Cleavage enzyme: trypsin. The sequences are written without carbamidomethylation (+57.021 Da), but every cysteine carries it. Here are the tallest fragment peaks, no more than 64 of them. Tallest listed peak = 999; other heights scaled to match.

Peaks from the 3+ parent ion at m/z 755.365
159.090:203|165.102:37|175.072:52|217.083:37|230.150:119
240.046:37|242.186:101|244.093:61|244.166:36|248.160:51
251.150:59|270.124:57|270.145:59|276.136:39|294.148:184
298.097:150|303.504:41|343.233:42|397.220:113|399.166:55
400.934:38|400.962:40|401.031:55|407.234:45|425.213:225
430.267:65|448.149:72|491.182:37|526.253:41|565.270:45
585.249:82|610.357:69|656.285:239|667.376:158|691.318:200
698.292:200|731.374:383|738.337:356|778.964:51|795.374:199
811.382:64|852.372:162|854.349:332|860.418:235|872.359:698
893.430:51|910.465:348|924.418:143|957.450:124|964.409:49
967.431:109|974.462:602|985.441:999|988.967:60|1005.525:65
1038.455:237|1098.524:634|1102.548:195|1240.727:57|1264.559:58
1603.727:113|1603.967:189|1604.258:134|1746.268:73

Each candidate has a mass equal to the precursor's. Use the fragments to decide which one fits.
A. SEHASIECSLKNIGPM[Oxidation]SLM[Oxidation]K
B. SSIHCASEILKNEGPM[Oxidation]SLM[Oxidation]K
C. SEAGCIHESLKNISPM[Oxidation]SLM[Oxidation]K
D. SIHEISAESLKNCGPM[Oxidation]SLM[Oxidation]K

Option B, SSIHCASEILKNEGPM[Oxidation]SLM[Oxidation]K.

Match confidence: 0.99
Fragment matches: y2+ +M[Oxidation]K (294.15), y3+ +L (407.23), y7+ (795.37), y8+ +E (924.42), y9+ +N (1038.46), y17++ (988.97), b2+ +SS (175.07), b4+ +IH (425.21), b5+ +C (585.25), b6+ +A (656.29), b8+ +SE (872.36), b9+ +I (985.44), b10+ +L (1098.52), y2-CH4SO+ (230.15), y2-H2O+ (276.14), y3-CH4SO+ (343.23), y4-CH4SO+ (430.27), y7-CH4SO+ (731.37), y8-CH4SO+ (860.42), y9-CH4SO+ (974.46), b3-H2O+ (270.15), b8-H2O+ (854.35), b9-H2O+ (967.43), a4+ (397.22), a9+ (957.45), int SE (217.08), int LK (242.19), int NE (244.09), int IH (251.15), int HC (298.10), int CASE (448.15)